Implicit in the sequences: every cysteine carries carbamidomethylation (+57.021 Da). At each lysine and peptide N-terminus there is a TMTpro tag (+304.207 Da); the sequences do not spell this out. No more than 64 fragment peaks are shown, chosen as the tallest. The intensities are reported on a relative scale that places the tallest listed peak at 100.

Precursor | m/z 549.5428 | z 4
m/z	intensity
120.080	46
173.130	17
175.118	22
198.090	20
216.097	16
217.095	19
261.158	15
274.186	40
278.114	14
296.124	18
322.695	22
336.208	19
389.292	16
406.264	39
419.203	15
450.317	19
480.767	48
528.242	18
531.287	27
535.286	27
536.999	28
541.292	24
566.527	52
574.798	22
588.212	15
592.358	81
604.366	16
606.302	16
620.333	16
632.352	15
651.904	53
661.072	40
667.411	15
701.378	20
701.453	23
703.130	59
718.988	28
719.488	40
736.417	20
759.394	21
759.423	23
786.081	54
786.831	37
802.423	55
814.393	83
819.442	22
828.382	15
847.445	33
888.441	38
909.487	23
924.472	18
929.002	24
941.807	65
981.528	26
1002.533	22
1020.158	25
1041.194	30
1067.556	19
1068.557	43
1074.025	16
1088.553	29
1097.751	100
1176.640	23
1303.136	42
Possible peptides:
  TPESQLFSIEDIQEVR - 0.99
Modifications: only the fixed ones
Chemical formula: C90[13C]7H156N22[15N]2O33
Theoretical neutral mass: 2194.1442 Da
Share of listed intensity explained: 18%
Bond coverage: 9 of 15
Source protein: 1-phosphatidylinositol 4,5-bisphosphate phosphodiesterase delta-1 (PLCD1, P51178)
Location: 61-76
Species: Homo sapiens
Observed mass: 2194.142 Da
Fragment annotation: imm F 120.08, y1 175.12, y2 274.19, b1 406.26, y4 531.29, a3 604.37, b3 632.35, b4-H2O 701.38, y6 759.39, b5 847.45, y7 888.44, y9 1088.55

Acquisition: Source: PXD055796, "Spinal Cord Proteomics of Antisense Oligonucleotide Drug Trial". Source species: Homo sapiens. Sample conditions: run type: fraction series; material: spinal cord tissue; extract: high-pH reversed-phase peptide fraction; fraction: 58. Protease for the digest: trypsin. Note that the data were acquired on Orbitrap Astral with HCD fragmentation.